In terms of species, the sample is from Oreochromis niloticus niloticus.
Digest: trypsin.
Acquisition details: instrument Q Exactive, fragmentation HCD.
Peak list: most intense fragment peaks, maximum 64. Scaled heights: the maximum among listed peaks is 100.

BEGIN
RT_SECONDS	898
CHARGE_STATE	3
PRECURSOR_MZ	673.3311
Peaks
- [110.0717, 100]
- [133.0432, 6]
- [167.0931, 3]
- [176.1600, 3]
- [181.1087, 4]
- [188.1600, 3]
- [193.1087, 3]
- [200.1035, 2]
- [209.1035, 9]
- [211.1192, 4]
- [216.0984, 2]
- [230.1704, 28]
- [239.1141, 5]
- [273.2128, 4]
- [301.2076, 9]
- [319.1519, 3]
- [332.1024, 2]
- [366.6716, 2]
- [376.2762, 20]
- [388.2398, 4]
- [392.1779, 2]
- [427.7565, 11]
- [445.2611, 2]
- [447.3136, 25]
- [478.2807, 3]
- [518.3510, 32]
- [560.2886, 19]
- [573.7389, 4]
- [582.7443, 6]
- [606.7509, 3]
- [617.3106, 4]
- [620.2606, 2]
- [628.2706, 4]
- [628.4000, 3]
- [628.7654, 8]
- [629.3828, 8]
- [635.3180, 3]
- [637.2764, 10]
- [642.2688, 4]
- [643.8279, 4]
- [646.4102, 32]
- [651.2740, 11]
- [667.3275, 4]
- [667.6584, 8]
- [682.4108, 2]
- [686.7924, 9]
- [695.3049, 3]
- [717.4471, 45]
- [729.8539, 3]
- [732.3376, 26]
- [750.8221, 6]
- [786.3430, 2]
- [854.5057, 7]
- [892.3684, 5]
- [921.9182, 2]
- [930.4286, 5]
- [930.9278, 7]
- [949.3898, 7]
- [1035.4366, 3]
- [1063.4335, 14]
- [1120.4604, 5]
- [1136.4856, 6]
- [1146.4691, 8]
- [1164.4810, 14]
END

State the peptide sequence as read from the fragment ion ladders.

Charge 3+ and m/z 673.3311 put the neutral mass of the precursor at 2016.971 Da.

y ions: C-terminus first, starting mass water plus a proton (19.018):
y1 376.2762: +357.2584 = K(+229.16)
y2 447.3136: +71.0374 = A
y3 518.3510: +71.0374 = A
y4 646.4102: +128.0592 = Q
y5 717.4471: +71.0369 = A
y6 854.5057: +137.0586 = H
MH+ - last y ion: 1163.47 = a stretch of undetermined residues

b ladder from the N-terminus, baseline proton = 1.007:
b1 301.2076: +300.2003 = A with the terminal +229.16
b2 388.2398: +87.0322 = S
b3 445.2611: +57.0213 = G
b4 560.2886: +115.0275 = D
b5 617.3106: +57.0220 = G
b6 732.3376: +115.0270 = D
b7 892.3684: +160.0308 = C(+57.02)
b8 949.3898: +57.0214 = G
b9 1063.4335: +114.0437 = N
b10 1164.4810: +101.0475 = T

So the match is [TMT6plex]-ASGDGDC[Carbamidomethyl]GNTHAQAAK[TMT6plex], and its mass works out to 2016.969 Da.

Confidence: 99%
Explained peaks: 376.2762 y1, 447.3136 y2, 518.3510 y3, 646.4102 y4, 717.4471 y5, 854.5057 y6, 427.7565 y6(2+), 478.2807 y7(2+), 643.8279 y10(2+), 729.8539 y12(2+), 301.2076 b1, 388.2398 b2, 445.2611 b3, 560.2886 b4, 617.3106 b5, 732.3376 b6, 892.3684 b7, 949.3898 b8, 1063.4335 b9, 1164.4810 b10, 651.2740 b11(2+), 686.7924 b12(2+), 750.8221 b13(2+), 786.3430 b14(2+), 628.4000 y4-H2O, 629.3828 y4-NH3, 635.3180 y10-NH3(2+), 1146.4691 b10-H2O, 642.2688 b11-H2O(2+), 273.2128 a1, 1035.4366 a9, 1136.4856 a10, 667.3275 prec-H2O(3+), 667.6584 prec-NH3(3+), 181.1087 internal-HA-CO, 200.1035 internal-AQ, 209.1035 internal-HA, 211.1192 internal-TH-CO, 216.0984 internal-NT, 239.1141 internal-TH, 332.1024 internal-C[Carbamidomethyl]GN, 110.0717 imm(H), 133.0432 imm(C(cam)), 230.1704 cleaved tag